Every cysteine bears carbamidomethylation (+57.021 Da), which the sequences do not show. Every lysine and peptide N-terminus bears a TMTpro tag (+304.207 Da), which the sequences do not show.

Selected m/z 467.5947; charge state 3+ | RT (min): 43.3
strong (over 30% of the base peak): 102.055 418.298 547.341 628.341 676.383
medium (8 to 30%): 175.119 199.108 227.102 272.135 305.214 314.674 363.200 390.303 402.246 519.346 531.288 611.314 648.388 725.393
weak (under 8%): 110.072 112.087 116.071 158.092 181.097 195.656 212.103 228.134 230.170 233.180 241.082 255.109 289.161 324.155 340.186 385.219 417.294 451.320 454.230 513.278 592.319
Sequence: LEEPPELNR, confident
Mods: only the fixed ones; Molecular formula: C55[13C]7H102N14[15N]2O20; Calculated mass: 1399.7632 Da; Precursor mass error: -0.7 ppm; Matched intensity: 92%; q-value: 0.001; Source protein: Interferon regulatory factor 2-binding protein 2 (IRF2BP2, Q7Z5L9); Residues: 165-173; Organism: Homo sapiens; Stretches of unproven order: none
Peaks accounted for:
102.055 → Imm-E
112.087 → Imm-R-NH3
158.092 → y1-NH3
175.119 → y1
199.108 → int. EP-CO
227.102 → int. EP
228.134 → int. LN
272.135 → y2-NH3
289.161 → y2
305.214 → cleaved tag
314.674 → y5++
324.155 → int. EPP
340.186 → int. PEL
363.200 → y6++
385.219 → y3-NH3
390.303 → a1
402.246 → y3
418.298 → b1
454.230 → int. PELN
513.278 → y4-H2O
519.346 → a2
531.288 → y4
547.341 → b2
611.314 → y5-NH3
628.341 → y5
648.388 → a3
676.383 → b3
725.393 → y6

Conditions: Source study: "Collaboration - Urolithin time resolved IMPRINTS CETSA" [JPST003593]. This sample is of Homo sapiens origin. Conditions of this sample: strain: HEK293; material: cells; fraction: 2. The proteins underwent trypsin digestion. Spectra were acquired by HCD fragmentation; the instrument was Q Exactive.